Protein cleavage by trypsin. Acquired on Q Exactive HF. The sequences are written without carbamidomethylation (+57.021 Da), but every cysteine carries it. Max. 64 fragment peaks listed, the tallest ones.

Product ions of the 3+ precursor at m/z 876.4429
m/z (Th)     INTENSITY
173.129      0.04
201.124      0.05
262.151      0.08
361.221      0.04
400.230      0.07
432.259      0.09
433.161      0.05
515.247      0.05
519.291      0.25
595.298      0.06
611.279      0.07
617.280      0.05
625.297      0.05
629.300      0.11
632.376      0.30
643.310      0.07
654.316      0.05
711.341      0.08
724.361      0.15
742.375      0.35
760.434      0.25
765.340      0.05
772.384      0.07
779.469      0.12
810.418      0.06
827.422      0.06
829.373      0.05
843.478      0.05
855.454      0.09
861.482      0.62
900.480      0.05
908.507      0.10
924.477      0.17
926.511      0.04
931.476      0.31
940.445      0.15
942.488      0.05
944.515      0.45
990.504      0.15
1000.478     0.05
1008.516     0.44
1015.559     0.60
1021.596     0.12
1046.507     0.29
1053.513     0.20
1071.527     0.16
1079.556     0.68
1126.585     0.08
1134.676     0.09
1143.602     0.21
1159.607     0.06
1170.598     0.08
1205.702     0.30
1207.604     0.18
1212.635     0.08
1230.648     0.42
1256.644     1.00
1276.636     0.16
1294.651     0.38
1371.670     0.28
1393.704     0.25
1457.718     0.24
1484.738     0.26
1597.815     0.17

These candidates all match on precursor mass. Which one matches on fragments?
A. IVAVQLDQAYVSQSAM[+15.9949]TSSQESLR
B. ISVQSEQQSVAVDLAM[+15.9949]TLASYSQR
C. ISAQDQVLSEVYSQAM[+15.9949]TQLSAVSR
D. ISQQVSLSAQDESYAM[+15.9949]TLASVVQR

Chosen: C (ISAQDQVLSEVYSQAM[+15.9949]TQLSAVSR). b and y ions with a match: 0 for A, 6 for B, 20 for C and 1 for D.

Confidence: 0.99
What each peak is: a2 at 173.129; b2 at 201.124; y2 at 262.151; y3 at 361.221; y4 at 432.259; b5 at 515.247; y5 at 519.291; y11-H2O++ at 595.298; b6-H2O at 625.297; y6 at 632.376; b6 at 643.310; b7-H2O at 724.361; b7 at 742.375; y7 at 760.434; y8-H2O at 843.478; b8 at 855.454; y8 at 861.482; b9-H2O at 924.477; b9 at 942.488; y9-CH4SO at 944.515; y9-H2O at 990.504; y9 at 1008.516; y10-CH4SO at 1015.559; b10-H2O at 1053.513; b10 at 1071.527; y10 at 1079.556; b11 at 1170.598; y11 at 1207.604; y12-CH4SO at 1230.648; y12-H2O at 1276.636; y12 at 1294.651; y13-CH4SO at 1393.704; y13 at 1457.718